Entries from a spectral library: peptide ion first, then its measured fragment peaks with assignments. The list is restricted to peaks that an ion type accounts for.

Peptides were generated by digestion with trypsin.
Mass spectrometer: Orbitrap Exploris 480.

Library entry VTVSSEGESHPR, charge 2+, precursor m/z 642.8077
<pre>
pic 110.071 / 28 "imm(H)"
pic 173.128 / 28 "a2"
pic 175.119 / 40 "y1"
pic 183.113 / 19 "b2-H2O"
pic 187.071 / 6 "int(EG)"
pic 201.124 / 29 "b2"
pic 272.172 / 17 "y2"
pic 282.181 / 18 "b3-H2O"
pic 397.189 / 8 "y7-H2O^2"
pic 409.223 / 9 "y3"
pic 493.227 / 17 "y9^2"
pic 496.262 / 11 "y4"
pic 585.298 / 13 "b6-H2O"
pic 593.286 / 6 "y11^2"
pic 608.284 / 17 "y5-NH3"
pic 625.313 / 100 "y5"
pic 633.803 / 9 "parent-H2O^2"
pic 682.328 / 22 "y6"
pic 811.367 / 14 "y7"
pic 898.400 / 26 "y8"
pic 967.433 / 6 "y9-H2O"
pic 985.437 / 74 "y9"
pic 1084.499 / 27 "y10"
</pre>
Confidence: very likely

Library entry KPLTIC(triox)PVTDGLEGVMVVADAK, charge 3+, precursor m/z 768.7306
<pre>
pic 102.055 / 19 "imm(E)"
pic 104.053 / 15 "imm(M)"
pic 129.102 / 32 "y1-H2O"
pic 143.118 / 17 "int(GL-CO)"
pic 147.112 / 18 "y1"
pic 169.134 / 28 "int(PV-CO)"
pic 171.113 / 12 "int(GL)"
pic 187.071 / 10 "int(EG)"
pic 197.129 / 8 "int(PV)"
pic 201.125 / 9 "y2-NH3"
pic 203.122 / 14 "int(VM-CO)"
pic 217.082 / 13 "int(TD)"
pic 218.150 / 37 "y2"
pic 226.155 / 12 "b2"
pic 231.116 / 13 "int(VM)"
pic 243.135 / 9 "y5-H2O^2"
pic 274.103 / 34 "int(TDG)"
pic 286.141 / 20 "int(DGL)"
pic 288.135 / 14 "int(GVM)"
pic 298.177 / 11 "int(PVT)"
pic 300.157 / 8 "int(GLE)"
pic 333.176 / 22 "y3"
pic 339.241 / 10 "b3"
pic 357.178 / 9 "int(GLEG)"
pic 404.214 / 42 "y4"
pic 440.289 / 7 "b4"
pic 470.224 / 9 "int(PVTDG)"
pic 503.282 / 51 "y5"
pic 535.361 / 10 "b5-H2O"
pic 553.369 / 50 "b5"
pic 587.292 / 12 "b11^2"
pic 602.351 / 45 "y6"
pic 704.361 / 35 "b6"
pic 733.391 / 98 "y7"
pic 801.406 / 14 "b7"
pic 832.460 / 20 "y8"
pic 889.479 / 100 "y9"
pic 900.486 / 57 "b8"
pic 983.520 / 9 "b9-H2O"
pic 1000.518 / 11 "y10-H2O"
pic 1001.528 / 16 "b9"
pic 1018.526 / 63 "y10"
pic 1173.588 / 26 "b11"
</pre>
Confidence: very likely

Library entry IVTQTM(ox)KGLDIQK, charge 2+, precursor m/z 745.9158
<pre>
pic 101.071 / 24 "imm(Q)"
pic 129.102 / 47 "y1-H2O"
pic 130.086 / 22 "y1-NH3"
pic 147.113 / 47 "y1"
pic 185.165 / 100 "a2"
pic 201.124 / 9 "int(VT)"
pic 213.159 / 68 "b2"
pic 230.113 / 27 "int(TQ)"
pic 242.150 / 9 "int(IQ)"
pic 257.161 / 23 "y2-H2O"
pic 258.144 / 30 "y2-NH3"
pic 275.171 / 25 "y2"
pic 314.207 / 14 "b3"
pic 388.255 / 27 "y3"
pic 503.280 / 14 "y4"
pic 525.291 / 9 "y9^2"
pic 543.311 / 8 "b5"
pic 580.806 / 7 "y10-NH3^2"
pic 607.841 / 37 "y11-CH4SO^2"
pic 630.832 / 10 "y11-H2O^2"
pic 639.838 / 47 "y11^2"
pic 657.375 / 11 "y12-CH4SO^2"
pic 673.386 / 36 "y6"
pic 689.375 / 16 "y12^2"
pic 713.917 / 43 "parent-CH4SO^2"
pic 736.907 / 9 "parent-H2O^2"
pic 737.413 / 10 "parent-H2O^2+i"
pic 801.484 / 21 "y7"
pic 884.521 / 16 "y8-CH4SO"
pic 948.515 / 15 "y8"
pic 985.567 / 24 "y9-CH4SO"
pic 1039.584 / 13 "b10-CH4SO"
pic 1049.566 / 31 "y9"
pic 1103.576 / 23 "b10"
pic 1177.618 / 8 "y10"
pic 1214.676 / 30 "y11-CH4SO"
pic 1278.670 / 36 "y11"
</pre>
Confidence: near certain

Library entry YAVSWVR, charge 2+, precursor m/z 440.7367
<pre>
pic 136.076 / 100 "imm(Y)"
pic 158.093 / 2 "y1-NH3"
pic 159.092 / 3 "imm(W)"
pic 159.112 / 4 "int(VS-CO)"
pic 169.096 / 1 "int(VS-H2O)"
pic 175.119 / 14 "y1"
pic 187.107 / 2 "int(VS)"
pic 207.113 / 37 "a2"
pic 235.107 / 23 "b2"
pic 257.162 / 5 "y2-NH3"
pic 274.118 / 3 "int(SW)"
pic 274.188 / 2 "y2"
pic 355.177 / 2 "int(VSW-H2O)"
pic 373.188 / 2 "int(VSW)"
pic 443.239 / 3 "y3-NH3"
pic 460.267 / 9 "y3"
pic 547.299 / 31 "y4"
pic 628.351 / 2 "y5-H2O"
pic 629.346 / 2 "y5-NH3"
pic 646.367 / 44 "y5"
pic 717.403 / 39 "y6"
</pre>
Confidence: near certain